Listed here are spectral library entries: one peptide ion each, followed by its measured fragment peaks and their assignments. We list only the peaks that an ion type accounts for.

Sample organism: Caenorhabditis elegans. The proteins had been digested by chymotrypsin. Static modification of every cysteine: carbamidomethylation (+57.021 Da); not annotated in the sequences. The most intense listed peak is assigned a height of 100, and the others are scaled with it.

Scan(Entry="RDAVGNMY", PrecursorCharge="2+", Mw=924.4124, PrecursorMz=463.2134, peak_mz=[104.053, 136.076, 172.072, 182.081, 255.109, 272.136, 313.122, 315.178, 326.147, 343.173, 414.247, 425.216, 442.242, 471.268, 482.237, 499.264, 585.312, 596.280, 613.307, 716.353, 726.337, 744.348], i=[21.6, 25.5, 3.9, 33.9, 2.9, 5.3, 3.9, 2.1, 1.9, 7.7, 9.8, 1.8, 11.8, 2.0, 1.7, 18.2, 30.8, 12.4, 100.0, 50.7, 1.6, 8.5], annotation=["immonium M", "immonium Y", "int GN", "y1", "b2-NH3", "b2", "y2", "a3", "b3-NH3", "b3", "a4", "b4-NH3", "b4", "a5", "b5-NH3", "b5", "a6", "b6-NH3", "b6", "a7", "b7-H2O", "b7"])
Reliability: 0.99

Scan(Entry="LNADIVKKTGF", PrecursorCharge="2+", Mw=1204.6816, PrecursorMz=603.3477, peak_mz=[120.081, 166.086, 186.087, 211.108, 228.134, 228.171, 257.198, 299.172, 301.114, 397.172, 414.199, 452.251, 580.347, 679.416, 792.500, 907.525, 978.564, 1092.608], i=[72.7, 30.0, 25.4, 27.9, 100.0, 25.0, 25.3, 18.3, 21.0, 27.5, 38.3, 63.3, 65.1, 58.3, 39.2, 28.9, 59.1, 41.0], annotation=["immonium F", "y1", "int NA", "b2-NH3", "b2", "int VK", "int KK", "b3", "int NAD", "b4-NH3", "b4", "y4", "y5", "y6", "y7", "y8", "y9", "y10"])
Reliability: 0.99

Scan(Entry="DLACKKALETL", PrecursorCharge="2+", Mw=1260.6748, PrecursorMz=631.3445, peak_mz=[132.102, 185.129, 201.123, 215.139, 229.119, 233.150, 272.161, 289.133, 300.156, 481.773, 488.265, 674.409, 716.376, 787.414, 802.504, 900.496, 962.534, 1015.558, 1029.539, 1033.573, 1102.596, 1130.591], i=[10.0, 7.7, 100.0, 10.7, 59.4, 34.2, 6.7, 9.4, 12.9, 7.8, 7.6, 8.6, 6.6, 12.4, 10.7, 9.5, 9.4, 11.6, 10.2, 29.5, 6.6, 8.3], annotation=["y1", "int LA", "a2", "y2-H2O", "b2", "y2", "a3", "int CK", "b3", "y8++", "int ACKK", "y6", "b6", "b7", "y7", "b8", "y8", "y9-H2O", "b9", "y9", "a10", "b10"])
Reliability: 0.99

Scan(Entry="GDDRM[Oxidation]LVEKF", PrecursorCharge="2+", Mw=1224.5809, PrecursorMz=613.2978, peak_mz=[120.081, 166.086, 277.155, 294.182, 405.214, 444.184, 591.220, 640.306, 676.309, 704.304, 739.374, 775.378, 803.369, 868.417, 989.544, 996.513, 1053.544], i=[16.0, 14.8, 11.7, 38.0, 9.9, 8.9, 10.8, 23.3, 49.5, 38.9, 54.8, 38.3, 56.9, 100.0, 6.9, 8.4, 7.4], annotation=["immonium F", "y1", "y2-NH3", "y2", "y3-H2O", "b4", "b5", "b6-CH4SO", "a6", "b6", "b7-CH4SO", "a7", "b7", "b8-CH4SO", "y8-CH4SO", "b9-CH4SO", "y8"])
Reliability: 0.99

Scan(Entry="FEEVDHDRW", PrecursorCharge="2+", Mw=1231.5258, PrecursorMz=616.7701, peak_mz=[120.080, 249.124, 259.093, 277.119, 361.199, 406.161, 414.195, 476.226, 613.285, 728.311, 827.379, 956.423, 1085.460], i=[100.0, 89.4, 15.0, 57.8, 50.1, 26.5, 16.1, 24.3, 90.5, 51.4, 35.6, 50.3, 15.2], annotation=["immonium F", "a2", "int EE", "b2", "y2", "b3", "y6++", "y3", "y4", "y5", "y6", "y7", "y8"])
Reliability: 0.99